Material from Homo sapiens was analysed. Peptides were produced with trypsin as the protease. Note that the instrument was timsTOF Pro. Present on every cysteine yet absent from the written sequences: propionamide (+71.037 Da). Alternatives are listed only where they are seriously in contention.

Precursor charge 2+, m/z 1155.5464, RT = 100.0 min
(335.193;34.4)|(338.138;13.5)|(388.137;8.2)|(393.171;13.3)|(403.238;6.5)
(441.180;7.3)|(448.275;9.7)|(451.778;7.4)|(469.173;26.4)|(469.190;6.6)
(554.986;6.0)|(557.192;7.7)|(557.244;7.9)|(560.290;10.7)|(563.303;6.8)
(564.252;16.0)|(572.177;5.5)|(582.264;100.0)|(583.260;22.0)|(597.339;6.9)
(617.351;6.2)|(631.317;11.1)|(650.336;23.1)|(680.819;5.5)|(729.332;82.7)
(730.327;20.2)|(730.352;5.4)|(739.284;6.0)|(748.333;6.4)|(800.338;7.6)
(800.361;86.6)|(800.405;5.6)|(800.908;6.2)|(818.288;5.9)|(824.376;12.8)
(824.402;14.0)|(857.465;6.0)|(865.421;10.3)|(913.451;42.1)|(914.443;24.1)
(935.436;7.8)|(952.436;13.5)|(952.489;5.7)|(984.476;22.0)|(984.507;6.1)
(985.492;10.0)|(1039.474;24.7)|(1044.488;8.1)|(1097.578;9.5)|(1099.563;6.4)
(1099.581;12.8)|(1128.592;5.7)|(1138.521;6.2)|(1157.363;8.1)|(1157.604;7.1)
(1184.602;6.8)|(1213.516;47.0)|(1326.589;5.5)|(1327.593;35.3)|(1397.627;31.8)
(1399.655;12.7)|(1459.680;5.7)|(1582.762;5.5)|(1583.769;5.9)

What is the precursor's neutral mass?
A neutral mass of 2309.078 Da follows from (m/z − 1.00728) × 2.

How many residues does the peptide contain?
Number of residues: 20.

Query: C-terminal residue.
It is lysine (K).

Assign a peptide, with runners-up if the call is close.
#1 [Gln->pyro-Glu]-QEPMLFALAICSQCSDISTK: 0.99

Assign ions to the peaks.
y3 335.193
b3 338.138
a4 441.180
y4 448.275
b4 469.173
internal PMLFA 560.290
y5 563.303
b5-H2O 564.252
b5 582.264
y6 650.336
b6 729.332
b7 800.361
y7 824.376
b8 913.451
y8 952.436
b9 984.476
y9 1039.474
b10 1097.578
y10 1213.516
y11 1326.589
y12 1397.627